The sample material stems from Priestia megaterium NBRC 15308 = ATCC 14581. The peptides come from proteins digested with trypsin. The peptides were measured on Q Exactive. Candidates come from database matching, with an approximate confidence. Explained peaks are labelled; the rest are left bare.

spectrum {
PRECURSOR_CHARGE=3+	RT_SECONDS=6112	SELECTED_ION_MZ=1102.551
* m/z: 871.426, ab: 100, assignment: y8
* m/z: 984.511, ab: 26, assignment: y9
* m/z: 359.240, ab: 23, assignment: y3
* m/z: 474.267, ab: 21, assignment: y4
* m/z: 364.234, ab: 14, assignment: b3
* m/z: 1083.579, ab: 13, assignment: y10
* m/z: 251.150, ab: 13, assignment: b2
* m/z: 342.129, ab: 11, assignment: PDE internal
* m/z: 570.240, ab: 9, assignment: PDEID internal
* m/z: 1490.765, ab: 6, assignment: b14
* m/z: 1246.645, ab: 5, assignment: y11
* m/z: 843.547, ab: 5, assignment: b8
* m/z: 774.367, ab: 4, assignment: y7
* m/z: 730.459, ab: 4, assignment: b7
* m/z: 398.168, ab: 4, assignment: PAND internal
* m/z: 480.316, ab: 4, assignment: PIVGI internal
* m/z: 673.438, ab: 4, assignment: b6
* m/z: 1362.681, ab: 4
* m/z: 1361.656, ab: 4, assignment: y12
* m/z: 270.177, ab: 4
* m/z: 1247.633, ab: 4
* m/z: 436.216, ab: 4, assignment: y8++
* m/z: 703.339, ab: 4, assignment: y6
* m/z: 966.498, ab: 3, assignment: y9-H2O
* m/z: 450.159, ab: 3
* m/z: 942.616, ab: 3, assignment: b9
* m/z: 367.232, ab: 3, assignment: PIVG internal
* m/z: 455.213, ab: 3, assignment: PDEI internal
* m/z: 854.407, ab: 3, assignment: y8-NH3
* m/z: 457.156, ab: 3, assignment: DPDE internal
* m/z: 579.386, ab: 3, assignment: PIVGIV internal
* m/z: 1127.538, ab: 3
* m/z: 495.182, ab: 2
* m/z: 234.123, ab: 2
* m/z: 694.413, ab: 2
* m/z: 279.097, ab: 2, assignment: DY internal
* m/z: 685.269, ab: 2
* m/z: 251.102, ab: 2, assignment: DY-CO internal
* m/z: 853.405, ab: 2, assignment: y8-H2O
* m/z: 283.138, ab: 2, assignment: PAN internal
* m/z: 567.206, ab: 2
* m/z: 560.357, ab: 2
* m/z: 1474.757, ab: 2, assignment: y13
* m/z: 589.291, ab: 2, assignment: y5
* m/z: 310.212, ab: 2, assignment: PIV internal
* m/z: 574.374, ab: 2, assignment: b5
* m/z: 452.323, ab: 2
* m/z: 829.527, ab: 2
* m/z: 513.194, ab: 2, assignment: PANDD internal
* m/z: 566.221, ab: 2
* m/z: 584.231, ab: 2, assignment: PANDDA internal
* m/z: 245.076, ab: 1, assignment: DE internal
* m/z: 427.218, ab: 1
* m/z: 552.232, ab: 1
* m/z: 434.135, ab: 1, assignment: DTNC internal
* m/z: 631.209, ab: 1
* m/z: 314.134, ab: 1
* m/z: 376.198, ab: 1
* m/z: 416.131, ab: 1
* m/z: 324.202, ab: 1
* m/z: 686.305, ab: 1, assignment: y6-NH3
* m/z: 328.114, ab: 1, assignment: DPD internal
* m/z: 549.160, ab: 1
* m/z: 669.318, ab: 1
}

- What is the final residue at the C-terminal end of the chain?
  The residue is arginine (R).

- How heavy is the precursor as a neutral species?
  The neutral mass is 3304.631 Da, from (m/z − 1.00728) × 3.

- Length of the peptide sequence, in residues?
  Residues: 30.

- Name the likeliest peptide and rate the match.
  LHIPIVGIVDTNCDPDEIDYVIPANDDAIR
Match probability: 0.99

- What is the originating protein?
  Small ribosomal subunit protein uS2 (rpsB, A0A0B6ARJ5), residues 179 to 208.